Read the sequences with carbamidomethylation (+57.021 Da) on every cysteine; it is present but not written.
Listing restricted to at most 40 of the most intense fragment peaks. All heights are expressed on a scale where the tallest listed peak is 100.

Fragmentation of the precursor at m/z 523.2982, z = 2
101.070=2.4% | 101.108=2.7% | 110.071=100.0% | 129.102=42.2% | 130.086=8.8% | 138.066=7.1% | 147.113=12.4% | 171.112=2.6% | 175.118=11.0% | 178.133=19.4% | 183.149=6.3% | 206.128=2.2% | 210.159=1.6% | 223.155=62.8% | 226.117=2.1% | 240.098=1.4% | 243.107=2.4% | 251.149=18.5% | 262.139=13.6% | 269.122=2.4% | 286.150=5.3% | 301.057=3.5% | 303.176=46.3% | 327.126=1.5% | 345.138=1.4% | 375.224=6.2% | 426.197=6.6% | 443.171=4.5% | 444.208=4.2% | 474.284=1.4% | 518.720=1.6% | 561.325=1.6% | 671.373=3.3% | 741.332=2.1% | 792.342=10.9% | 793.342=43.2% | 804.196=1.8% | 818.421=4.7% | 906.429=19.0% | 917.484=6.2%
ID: KVEQSVIDK (0.90)
Mods: none
Elemental formula: C45H80N12O16
Theoretical neutral mass: 1044.5815 Da
Intensity explained: 22%
Observed mass: 1044.582 Da
Ion assignments: 147.11 -> y1, 262.14 -> y2, 375.22 -> y3, 474.28 -> y4, 561.33 -> y5, 818.42 -> y7, 917.48 -> y8, 671.37 -> b6, 129.10 -> y1-H2O, 130.09 -> y1-NH3, 210.16 -> b2-H2O, 101.11 -> a1, 101.07 -> Q immonium

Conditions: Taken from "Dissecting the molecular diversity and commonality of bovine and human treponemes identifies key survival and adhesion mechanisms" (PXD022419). The sample: material: cell pellet. The digesting enzyme was trypsin. These spectra were measured on Q Exactive.